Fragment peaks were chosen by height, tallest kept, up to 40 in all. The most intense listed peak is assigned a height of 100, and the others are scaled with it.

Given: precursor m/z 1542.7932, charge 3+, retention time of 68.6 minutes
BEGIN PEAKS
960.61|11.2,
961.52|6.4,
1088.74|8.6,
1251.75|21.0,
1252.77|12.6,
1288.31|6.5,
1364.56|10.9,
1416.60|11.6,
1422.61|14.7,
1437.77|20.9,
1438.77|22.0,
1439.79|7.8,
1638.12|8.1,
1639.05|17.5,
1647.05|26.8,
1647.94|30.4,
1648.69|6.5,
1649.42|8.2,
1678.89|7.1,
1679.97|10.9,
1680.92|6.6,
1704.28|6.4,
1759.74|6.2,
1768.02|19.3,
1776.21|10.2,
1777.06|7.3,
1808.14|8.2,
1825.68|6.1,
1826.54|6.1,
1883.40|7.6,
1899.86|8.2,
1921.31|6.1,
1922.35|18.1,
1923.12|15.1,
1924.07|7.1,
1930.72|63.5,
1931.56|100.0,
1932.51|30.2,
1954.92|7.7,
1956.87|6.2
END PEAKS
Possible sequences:
  VFDEFKPLVEEPQNLIKQNC(+57.02)ELFEQLGEYKFQNALLVR as its M+1 isotope | 20%
  VFDEFKPLVEEPQN(+0.98)LIKQNC(+57.02)ELFEQLGEYKFQNALLVR | 20%
  VFDEFKPLVEEPQNLIKQN(+0.98)C(+57.02)ELFEQLGEYKFQNALLVR | 15%
  VFDEFKPLVEEPQ(+0.98)NLIKQNC(+57.02)ELFEQLGEYKFQNALLVR | 10%
Precursor neutral mass: 4625.358 Da (M+1 peak)
Fragment ions, taking the likeliest candidate: 960.61 -> y8, 961.52 -> y8+i, 1088.74 -> y9, 1251.75 -> y10, 1252.77 -> y10+i, 1364.56 -> y22^2, 1437.77 -> y12, 1438.77 -> y12+i, 1638.12 -> y27-H2O^2, 1647.05 -> y27^2, 1768.02 -> b15-H2O, 1776.21 -> y29^2, 1808.14 -> y15, 1825.68 -> y30^2, 1930.72 -> y32^2, 1954.92 -> y16

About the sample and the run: Species of origin: Homo sapiens. The digest was prepared with trypsin. MS2 spectra: CID, acquired on LTQ Orbitrap Velos. Fragment masses are of low resolution, good to about 0.5 m/z.